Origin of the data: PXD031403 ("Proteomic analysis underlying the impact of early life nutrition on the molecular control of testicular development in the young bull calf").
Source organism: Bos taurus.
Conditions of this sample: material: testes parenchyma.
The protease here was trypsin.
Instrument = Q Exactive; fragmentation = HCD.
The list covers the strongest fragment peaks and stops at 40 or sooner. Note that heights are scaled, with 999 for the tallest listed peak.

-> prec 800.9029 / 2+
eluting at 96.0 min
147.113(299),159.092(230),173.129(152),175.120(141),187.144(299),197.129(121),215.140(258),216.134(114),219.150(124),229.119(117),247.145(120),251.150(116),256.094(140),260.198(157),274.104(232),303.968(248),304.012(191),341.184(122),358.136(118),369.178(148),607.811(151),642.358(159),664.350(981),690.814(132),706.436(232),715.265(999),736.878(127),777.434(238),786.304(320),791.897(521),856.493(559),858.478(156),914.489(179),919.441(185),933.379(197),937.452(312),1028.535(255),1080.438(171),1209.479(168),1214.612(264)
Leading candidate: EGSIWNHLPC[Carbamidomethyl]FLK (confidence 99%)
Modifications: carbamidomethylation on C10
Monoisotopic mass: 1599.7868 Da
Error: +2.8 ppm
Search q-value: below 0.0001
Source protein: LMAN2 protein (LMAN2, A6QP36)
Protein positions: 101-113
Measured neutral mass: 1599.791 Da
Order taken from the database: E1-S3, P9-F11
Ion assignments:
147.113(299) y1,159.092(230) immonium W,173.129(152) ?,175.120(141) ?,187.144(299) ?,197.129(121) ?,215.140(258) ?,216.134(114) ?,219.150(124) ?,229.119(117) ?,247.145(120) ?,251.150(116) int. HL,256.094(140) b3-H2O,260.198(157) y2,274.104(232) b3,303.968(248) ?,304.012(191) ?,341.184(122) ?,358.136(118) ?,369.178(148) b4-H2O,607.811(151) y9++,642.358(159) ?,664.350(981) y5,690.814(132) ?,706.436(232) ?,715.265(999) ?,736.878(127) ?,777.434(238) y6,786.304(320) ?,791.897(521) prec-H2O++,856.493(559) ?,858.478(156) ?,914.489(179) y7,919.441(185) b8-H2O,933.379(197) ?,937.452(312) b8,1028.535(255) y8,1080.438(171) ?,1209.479(168) ?,1214.612(264) y9